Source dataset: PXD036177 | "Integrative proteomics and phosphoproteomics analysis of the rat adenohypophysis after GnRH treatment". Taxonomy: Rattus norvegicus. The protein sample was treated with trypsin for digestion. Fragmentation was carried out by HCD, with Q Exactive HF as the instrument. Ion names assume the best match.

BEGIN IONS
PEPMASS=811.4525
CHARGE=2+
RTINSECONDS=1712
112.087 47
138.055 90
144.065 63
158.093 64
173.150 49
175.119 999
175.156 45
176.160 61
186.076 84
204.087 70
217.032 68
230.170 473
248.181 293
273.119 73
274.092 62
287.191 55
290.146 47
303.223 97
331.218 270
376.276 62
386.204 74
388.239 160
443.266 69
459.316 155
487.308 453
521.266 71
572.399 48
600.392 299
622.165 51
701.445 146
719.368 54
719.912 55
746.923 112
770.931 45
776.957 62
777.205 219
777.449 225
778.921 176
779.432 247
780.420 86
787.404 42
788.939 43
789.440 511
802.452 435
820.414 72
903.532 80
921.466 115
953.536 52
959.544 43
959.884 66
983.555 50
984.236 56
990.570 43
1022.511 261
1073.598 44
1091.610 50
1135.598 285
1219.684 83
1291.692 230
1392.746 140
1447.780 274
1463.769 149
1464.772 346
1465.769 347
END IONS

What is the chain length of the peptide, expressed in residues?
13 residues.

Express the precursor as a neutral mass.
By the relation M = (m/z − 1.00728) × 2, M is 1620.890 Da.

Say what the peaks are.
175.119 [y1] | 230.170 [intact tag] | 487.308 [b3] | 802.452 [precursor-H2O 2+] | 600.392 [b4] | 1135.598 [y10] | 1447.780 [b12] | 331.218 [b1] | 1022.511 [y9] | 1291.692 [y12] | 388.239 [b2] | 459.316 [a3] | 701.445 [b5] | 921.466 [y8] | 303.223 [a1] | 1219.684 [b10] | 903.532 [b7] | 386.204 [y3-NH3] | 273.119 [y2-NH3] | 820.414 [y7] | 158.093 [y1-NH3] | 719.368 [y6] | 1091.610 [b9] | 572.399 [a4] | 290.146 [y2] | 112.087 [R-NH3 immonium] | 1073.598 [b9-H2O] | 990.570 [b8]

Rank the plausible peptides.
[+229.1629]-TGVITTTSTQLDR
P(correct): 99%
Other contenders: none in contention

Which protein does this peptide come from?
Desmocollin 2 (Dsc2, D3ZJR7), residues 301 to 313.